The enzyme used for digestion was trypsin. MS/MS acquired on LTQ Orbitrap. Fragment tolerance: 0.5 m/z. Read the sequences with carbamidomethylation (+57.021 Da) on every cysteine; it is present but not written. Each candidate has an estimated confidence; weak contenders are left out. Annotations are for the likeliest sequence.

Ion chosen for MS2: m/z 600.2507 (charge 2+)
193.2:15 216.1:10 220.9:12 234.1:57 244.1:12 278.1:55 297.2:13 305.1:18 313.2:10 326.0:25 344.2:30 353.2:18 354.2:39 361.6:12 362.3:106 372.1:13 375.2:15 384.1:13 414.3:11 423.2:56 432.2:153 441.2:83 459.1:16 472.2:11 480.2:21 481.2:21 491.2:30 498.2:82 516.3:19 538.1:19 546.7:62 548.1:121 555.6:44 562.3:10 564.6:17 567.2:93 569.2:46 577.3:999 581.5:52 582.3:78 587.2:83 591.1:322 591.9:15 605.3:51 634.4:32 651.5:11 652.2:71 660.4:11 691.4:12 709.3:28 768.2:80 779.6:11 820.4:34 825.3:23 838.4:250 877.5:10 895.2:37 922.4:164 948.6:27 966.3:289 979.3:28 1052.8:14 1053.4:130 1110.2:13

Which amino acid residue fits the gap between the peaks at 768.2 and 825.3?
Taking the difference yields 57.1, in agreement with glycine (G), residue mass 57.0.

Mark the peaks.
234.1 y3 | 362.3 y5 | 491.2 y6 | 548.1 y7 | 605.3 y8 | 768.2 y9 | 825.3 y10 | 922.4 y11 | 979.3 y12 | 278.1 b3 | 432.2 b5 | 652.2 b7 | 709.3 b8 | 838.4 b9 | 895.2 b10 | 966.3 b11 | 1053.4 b12 | 344.2 y5-H2O | 587.2 y8-H2O | 577.3 b6-H2O | 634.4 b7-H2O | 820.4 b9-H2O | 948.6 b11-H2O | 567.2 a6 | 591.1 p-H2O++

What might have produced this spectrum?
GYGPGYGGEGASGA
P(correct): 99%

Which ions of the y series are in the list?
y3, y5, y6, y7, y8, y9, y10, y11 and y12.

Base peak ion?
Peak m/z 577.3 -> b6-H2O: the first 6 residues (GYGPGY), charge 1+ after loss of water.

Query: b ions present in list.
b3, b5, b7, b8, b9, b10, b11 and b12.